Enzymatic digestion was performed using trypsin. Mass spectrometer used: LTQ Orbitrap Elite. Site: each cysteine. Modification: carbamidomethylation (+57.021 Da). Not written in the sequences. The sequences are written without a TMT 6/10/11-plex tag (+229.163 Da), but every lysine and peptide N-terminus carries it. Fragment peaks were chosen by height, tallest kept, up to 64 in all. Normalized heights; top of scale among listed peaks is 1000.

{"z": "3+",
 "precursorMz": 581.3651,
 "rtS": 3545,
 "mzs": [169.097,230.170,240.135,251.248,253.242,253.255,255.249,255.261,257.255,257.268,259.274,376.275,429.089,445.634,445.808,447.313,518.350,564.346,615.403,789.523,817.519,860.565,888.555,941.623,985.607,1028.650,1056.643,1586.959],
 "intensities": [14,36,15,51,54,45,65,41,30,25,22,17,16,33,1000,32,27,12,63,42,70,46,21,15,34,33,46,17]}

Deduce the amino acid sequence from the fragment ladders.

From precursor m/z 581.3651 and charge 3+, the neutral mass comes to 1741.073 Da.

Here is the y series, read from the C-terminus and starting from water plus a proton (19.018):
y1 376.275: +357.257 = K(+229.16)
y2 447.313: +71.038 = A
y3 518.350: +71.037 = A
y4 615.403: +97.053 = P
Step from the final y ion to the whole peptide (MH+): 1126.68 = a gap, not read here

Start at 1.007 (a proton) and follow the b series from the N-terminus:
b 817.519: +816.512 = a gap, not read here
b 888.555: +71.036 = A
b 985.607: +97.052 = P
b 1056.643: +71.036 = A

b 1056.643 plus y 615.403 differs from the neutral mass plus two protons by 71.04 = A

Sequence with mass gaps: [gap 816.512]APAAPAAK.

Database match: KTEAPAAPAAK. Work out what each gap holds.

[+229.1629]-K[+229.1629]TE accounts for the 816.512 gap (calc. 816.511).
Calculated mass 1741.071 Da; observed 1741.073 Da.

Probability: 99%
Marked peaks:
376.275 → y1
447.313 → y2
518.350 → y3
615.403 → y4
817.519 → b3
888.555 → b4
985.607 → b5
1056.643 → b6
564.346 → b7++
789.523 → a3
860.565 → a4
1028.650 → a6
230.170 → cleaved tag